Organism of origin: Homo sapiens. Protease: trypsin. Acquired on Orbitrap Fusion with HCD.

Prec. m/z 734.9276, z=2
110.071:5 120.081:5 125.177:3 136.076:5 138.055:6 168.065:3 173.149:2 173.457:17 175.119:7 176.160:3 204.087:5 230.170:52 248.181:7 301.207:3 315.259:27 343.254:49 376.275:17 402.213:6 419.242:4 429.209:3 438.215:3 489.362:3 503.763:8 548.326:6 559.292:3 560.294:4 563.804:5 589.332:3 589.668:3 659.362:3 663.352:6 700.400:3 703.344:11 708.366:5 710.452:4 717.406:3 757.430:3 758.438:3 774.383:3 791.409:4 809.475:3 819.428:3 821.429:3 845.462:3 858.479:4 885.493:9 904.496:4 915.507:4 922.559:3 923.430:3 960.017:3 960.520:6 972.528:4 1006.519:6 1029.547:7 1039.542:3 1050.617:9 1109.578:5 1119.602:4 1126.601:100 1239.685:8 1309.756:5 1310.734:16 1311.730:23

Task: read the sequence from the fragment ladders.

In neutral form, the 2+ precursor at m/z 734.9276 has a mass of 1467.841 Da.

Beginning at water plus a proton (19.018), read the y ions from the C-terminus:
y1 175.119: +156.101 = R
y3 419.242: +244.123 = maybe F + P, or L/I + M; order not shown
y? 717.406: +298.164 = a gap, not read here
y? 915.507: +198.101 = maybe P + T; order not shown
y? 972.528: +57.021 = G
y? 1029.547: +57.019 = G
y? 1126.601: +97.054 = P
Last y -> MH+ (whole peptide): 342.25 = L/I with the terminal +229.16

b ladder as read from the N-terminus, with a proton (1.007) as the base:
b1 343.254: +342.247 = L/I with the terminal +229.16
b? 809.475: +466.221 = a gap, not read here
b? 922.559: +113.084 = L/I
b? 1050.617: +128.058 = Q
The last b ion falls 400.22 short of MH+ minus water, which corresponds to a gap, not read here

Given the precursor mass, the b ion at 809.475 and the y ion at 717.406 break bonds that are 57.03 apart: G

These steps get as far as [TMT6plex]-LPGG[gap 198.101]GLQ[gap 244.123]R, leaving the gaps open. L = Leu or Ile.

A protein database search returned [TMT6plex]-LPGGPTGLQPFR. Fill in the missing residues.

PT accounts for the 198.101 gap (calc. 198.100).
PF accounts for the 244.123 gap (calc. 244.121).
Total: 1467.840 Da calculated, 1467.841 Da from the precursor.

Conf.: 99%
Interpreted peaks: 120.081 (immonium F), 175.119 (y1+), 230.170 (intact tag), 315.259 (a1+), 343.254 (b1+), 402.213 (y3-NH3+), 419.242 (y3+), 563.804 (y11++), 717.406 (y6+), 809.475 (b7+), 915.507 (y8+), 922.559 (b8+), 972.528 (y9+), 1029.547 (y10+), 1050.617 (b9+), 1109.578 (y11-NH3+), 1126.601 (y11+)